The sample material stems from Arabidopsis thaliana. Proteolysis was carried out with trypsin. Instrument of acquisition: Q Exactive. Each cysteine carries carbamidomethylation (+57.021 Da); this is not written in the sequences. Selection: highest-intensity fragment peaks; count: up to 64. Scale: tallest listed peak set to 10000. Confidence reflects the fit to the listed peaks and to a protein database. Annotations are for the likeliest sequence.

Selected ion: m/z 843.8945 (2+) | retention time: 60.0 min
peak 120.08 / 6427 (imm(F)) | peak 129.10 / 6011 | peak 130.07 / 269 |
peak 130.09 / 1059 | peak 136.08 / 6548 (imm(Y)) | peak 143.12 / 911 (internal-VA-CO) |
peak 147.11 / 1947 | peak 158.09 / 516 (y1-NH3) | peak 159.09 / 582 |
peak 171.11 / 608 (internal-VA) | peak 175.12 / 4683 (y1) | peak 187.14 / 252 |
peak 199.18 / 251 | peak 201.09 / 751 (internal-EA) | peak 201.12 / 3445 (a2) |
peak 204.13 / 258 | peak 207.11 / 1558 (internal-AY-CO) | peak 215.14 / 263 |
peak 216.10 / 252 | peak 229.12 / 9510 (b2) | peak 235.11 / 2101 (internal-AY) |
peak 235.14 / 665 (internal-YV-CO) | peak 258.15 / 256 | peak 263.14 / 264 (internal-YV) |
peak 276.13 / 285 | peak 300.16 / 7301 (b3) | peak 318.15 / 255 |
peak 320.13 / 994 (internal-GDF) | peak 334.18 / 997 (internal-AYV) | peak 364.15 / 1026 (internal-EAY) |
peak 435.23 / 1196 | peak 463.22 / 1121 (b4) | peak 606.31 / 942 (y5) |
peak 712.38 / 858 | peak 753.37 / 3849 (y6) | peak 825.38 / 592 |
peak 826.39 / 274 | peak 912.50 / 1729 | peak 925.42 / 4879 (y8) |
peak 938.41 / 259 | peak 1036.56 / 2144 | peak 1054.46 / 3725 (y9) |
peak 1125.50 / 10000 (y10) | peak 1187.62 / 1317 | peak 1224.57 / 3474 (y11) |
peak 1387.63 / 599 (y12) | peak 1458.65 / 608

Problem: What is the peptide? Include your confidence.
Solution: VEAYVAEGDFSCLAR [firm, 99%]

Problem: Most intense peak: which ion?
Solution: The ion y10 gives the peak at m/z 1125.50; it corresponds to the last 10 residues (AEGDFSCLAR), charge 1+.